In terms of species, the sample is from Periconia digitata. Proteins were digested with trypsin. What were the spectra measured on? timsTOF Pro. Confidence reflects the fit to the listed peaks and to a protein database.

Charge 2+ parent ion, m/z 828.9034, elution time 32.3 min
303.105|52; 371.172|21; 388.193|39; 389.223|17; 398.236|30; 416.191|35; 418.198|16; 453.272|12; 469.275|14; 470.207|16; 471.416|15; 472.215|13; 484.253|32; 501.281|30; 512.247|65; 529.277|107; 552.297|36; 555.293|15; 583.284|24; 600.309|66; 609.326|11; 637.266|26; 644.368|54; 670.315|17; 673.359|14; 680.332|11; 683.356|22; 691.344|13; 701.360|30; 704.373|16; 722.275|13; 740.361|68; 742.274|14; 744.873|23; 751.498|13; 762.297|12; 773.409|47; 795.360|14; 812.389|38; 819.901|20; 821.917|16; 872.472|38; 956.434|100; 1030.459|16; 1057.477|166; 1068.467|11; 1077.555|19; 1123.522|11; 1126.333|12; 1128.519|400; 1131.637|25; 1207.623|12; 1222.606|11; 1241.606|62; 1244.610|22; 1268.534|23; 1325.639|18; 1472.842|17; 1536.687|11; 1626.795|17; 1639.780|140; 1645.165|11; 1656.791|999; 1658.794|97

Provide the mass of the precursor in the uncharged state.
The value is 1655.792 Da, the product of (m/z − 1.00728) and 2.

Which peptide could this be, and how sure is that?
1. MGNLLATESMGYIEK (very high, 99%)

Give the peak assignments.
prec = 1656.79, y10 = 1128.52, y9 = 1057.48, b5 = 529.28, y8 = 956.43, y6 = 740.36, b6 = 600.31, b5-NH3 = 512.25, y11 = 1241.61, b3 = 303.11, b8-H2O = 812.39, y4 = 552.30, b4 = 416.19, b7 = 701.36, a5 = 501.28, GNLL internal = 398.24, b6-NH3 = 583.28, b12 = 1268.53, b7-H2O = 683.36, prec-H2O++ = 819.90, b10-H2O = 1030.46, y8-NH3++ = 470.21, y5 = 609.33

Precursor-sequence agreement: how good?
Against the calculated m/z of 828.9022, the error is +1.4 ppm.

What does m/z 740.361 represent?
Peak at m/z 740.361, assigned y6: the last 6 residues (MGYIEK), charge 1+.